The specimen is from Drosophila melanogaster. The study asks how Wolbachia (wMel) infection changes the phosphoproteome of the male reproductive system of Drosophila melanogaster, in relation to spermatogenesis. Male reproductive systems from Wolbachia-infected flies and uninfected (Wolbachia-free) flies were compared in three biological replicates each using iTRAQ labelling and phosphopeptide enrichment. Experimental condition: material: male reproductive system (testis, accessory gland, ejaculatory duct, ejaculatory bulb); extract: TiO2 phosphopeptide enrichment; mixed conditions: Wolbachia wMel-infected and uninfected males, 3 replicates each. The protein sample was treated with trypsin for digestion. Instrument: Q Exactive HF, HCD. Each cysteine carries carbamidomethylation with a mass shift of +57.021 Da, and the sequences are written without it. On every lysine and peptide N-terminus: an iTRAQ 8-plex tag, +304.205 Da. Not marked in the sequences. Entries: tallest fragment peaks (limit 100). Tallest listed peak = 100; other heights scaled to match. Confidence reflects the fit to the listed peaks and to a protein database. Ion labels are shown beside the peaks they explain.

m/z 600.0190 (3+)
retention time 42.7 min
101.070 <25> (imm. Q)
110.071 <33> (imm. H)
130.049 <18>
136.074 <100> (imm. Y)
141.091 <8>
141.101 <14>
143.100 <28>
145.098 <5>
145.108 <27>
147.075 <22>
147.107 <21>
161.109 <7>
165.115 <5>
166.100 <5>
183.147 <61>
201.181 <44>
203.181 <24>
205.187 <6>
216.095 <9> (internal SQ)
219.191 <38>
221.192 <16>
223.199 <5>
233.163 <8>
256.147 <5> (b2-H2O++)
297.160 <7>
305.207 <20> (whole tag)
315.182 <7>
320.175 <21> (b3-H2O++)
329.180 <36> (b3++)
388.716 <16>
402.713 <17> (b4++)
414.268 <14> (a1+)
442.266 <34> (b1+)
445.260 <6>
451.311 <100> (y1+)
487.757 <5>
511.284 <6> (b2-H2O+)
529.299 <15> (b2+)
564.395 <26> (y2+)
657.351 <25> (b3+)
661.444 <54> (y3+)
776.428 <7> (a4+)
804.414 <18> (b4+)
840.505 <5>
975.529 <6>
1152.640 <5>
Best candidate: HSQFIGYPIK
Chance of being right: 0.99
Alternatives: none found
Modified residues: only the fixed ones
Formula: C71[13C]14H132N20[15N]2O20
Theoretical neutral mass: 1797.0399 Da
Error: -2.6 ppm
Intensity explained: 58%
Protein: Heat shock protein 83 (Hsp83, P02828)
Location: 198-207
Organism: Drosophila melanogaster
Order not shown by the fragments: I5-Y7